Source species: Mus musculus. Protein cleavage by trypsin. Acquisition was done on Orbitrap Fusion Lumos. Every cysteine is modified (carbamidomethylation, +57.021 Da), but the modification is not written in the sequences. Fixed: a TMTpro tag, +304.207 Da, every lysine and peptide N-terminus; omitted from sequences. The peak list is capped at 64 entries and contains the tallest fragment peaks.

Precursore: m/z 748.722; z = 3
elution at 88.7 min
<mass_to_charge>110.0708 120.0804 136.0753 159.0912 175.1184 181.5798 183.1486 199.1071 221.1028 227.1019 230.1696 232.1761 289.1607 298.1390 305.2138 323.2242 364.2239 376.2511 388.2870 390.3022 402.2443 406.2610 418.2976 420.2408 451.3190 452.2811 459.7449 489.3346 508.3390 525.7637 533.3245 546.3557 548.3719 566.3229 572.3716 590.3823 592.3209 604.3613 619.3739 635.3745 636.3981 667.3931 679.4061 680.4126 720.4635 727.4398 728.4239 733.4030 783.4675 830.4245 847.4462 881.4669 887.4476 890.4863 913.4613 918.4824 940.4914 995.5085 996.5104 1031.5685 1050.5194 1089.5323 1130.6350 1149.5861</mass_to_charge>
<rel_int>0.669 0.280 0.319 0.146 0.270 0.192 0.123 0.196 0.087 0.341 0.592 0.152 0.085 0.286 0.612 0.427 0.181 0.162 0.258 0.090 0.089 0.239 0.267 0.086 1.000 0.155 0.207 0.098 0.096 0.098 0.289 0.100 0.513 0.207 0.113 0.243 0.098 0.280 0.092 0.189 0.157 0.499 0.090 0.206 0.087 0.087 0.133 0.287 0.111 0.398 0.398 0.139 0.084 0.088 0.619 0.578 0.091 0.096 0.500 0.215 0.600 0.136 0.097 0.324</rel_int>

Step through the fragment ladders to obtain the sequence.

In neutral form, the 3+ precursor at m/z 748.722 has a mass of 2243.144 Da.

For the y series, read from the C-terminus and start from water plus a proton (19.018):
y1 175.1184: +156.1006 = R
y? 289.1607: +114.0423 = possibly N, or G + G
y? 402.2443: +113.0836 = L/I
y? 830.4245: +428.1802 = a gap that this step does not resolve
Intact peptide (MH+) less the final y ion: 1413.73 = a gap that this step does not resolve

Start at 1.007 (a proton) and follow the b series from the N-terminus:
b1 418.2976: +417.2903 = L/I with the terminal +304.21
b2 533.3245: +115.0269 = D
b3 604.3613: +71.0368 = A
b4 733.4030: +129.0417 = E
b5 847.4462: +114.0432 = N
b6 918.4824: +71.0362 = A
b7 1031.5685: +113.0861 = L/I
b8 1130.6350: +99.0665 = V

Across the two ladders, b 1130.6350 to the complement of y 830.4245: 284.10 = a gap that may be H + M(+15.99) (this step gives no order)

Combined: LDAENALV[gap 284.10][gap 428.1802]L[gap 114.0423]R. These steps give only the mass of each gap. Leu and Ile weigh the same, so both are written L.

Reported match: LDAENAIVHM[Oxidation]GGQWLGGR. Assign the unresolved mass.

284.10 = HM[Oxidation] (calculated 284.094)
428.1802 = GGQW (calculated 428.181)
114.0423 = GG (calculated 114.043)
The peptide's calculated mass is 2243.144 Da.

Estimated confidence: 99%
Explained peaks: 110.07 = H immonium, 159.09 = W immonium, 175.12 = y1, 289.16 = y3, 305.21 = tag ion, 390.30 = a1, 402.24 = y4, 418.30 = b1, 533.32 = b2, 604.36 = b3, 733.40 = b4, 830.42 = y8, 847.45 = b5, 890.49 = a6, 913.46 = y9-CH4SO, 918.48 = b6, 1031.57 = b7, 1050.52 = y10-CH4SO, 1130.64 = b8, 1149.59 = y11-CH4SO